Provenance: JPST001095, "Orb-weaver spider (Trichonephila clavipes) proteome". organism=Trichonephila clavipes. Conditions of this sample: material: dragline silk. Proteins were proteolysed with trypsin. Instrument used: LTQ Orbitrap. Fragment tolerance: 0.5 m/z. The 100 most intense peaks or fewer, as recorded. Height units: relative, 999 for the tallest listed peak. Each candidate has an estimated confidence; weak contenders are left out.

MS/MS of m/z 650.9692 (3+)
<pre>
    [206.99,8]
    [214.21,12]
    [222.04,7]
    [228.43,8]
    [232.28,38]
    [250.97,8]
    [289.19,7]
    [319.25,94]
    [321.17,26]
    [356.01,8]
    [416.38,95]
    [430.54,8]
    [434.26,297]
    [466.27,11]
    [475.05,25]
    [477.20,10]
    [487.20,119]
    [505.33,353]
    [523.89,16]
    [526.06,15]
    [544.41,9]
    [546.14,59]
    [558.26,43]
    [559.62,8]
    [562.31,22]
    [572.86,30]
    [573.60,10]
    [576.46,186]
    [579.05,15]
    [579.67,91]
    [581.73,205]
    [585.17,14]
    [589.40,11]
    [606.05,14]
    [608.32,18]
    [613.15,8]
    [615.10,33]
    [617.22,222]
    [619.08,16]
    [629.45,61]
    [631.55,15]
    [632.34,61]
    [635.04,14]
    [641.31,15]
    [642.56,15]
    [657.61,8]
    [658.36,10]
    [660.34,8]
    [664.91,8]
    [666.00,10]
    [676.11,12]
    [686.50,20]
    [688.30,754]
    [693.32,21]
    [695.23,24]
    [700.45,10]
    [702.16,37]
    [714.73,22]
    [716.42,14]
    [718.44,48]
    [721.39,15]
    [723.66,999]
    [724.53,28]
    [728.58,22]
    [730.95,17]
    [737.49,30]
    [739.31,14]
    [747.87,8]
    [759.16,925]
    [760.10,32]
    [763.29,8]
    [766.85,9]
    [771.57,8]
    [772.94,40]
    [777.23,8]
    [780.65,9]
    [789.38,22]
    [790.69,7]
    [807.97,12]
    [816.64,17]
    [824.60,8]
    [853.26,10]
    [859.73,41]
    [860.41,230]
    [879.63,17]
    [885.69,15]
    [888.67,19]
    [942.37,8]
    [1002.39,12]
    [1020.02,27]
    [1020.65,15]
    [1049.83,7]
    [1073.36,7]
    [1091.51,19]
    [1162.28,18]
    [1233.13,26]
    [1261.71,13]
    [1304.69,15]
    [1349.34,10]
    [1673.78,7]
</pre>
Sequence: GGYGGLGGGSDAAAAAAAAADSGR
Confidence: secure, 99%
Mods: none
Molecular formula: C78H123N27O32
Theoretical neutral mass: 1949.8827 Da
Intensity explained: 77%
Cleavages seen: 7 of 23
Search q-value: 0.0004
Ion assignments: 723.66 y18^2+ or b19^2+ | 759.16 b20^2+ | 688.30 b18^2+ | 505.33 y5 or b6 | 434.26 y4 | 860.41 y10 or b11-H2O | 617.22 b16^2+ | 581.73 b15^2+ | 576.46 y6 | 487.20 b6-H2O or y5-H2O | 416.38 y4-H2O | 319.25 y3 | 718.44 y8 | 558.26 y6-H2O | 232.28 y2 | 572.86 b15-H2O^2+ | 789.38 y9 | 562.31 b7 | 686.50 y17-H2O^2+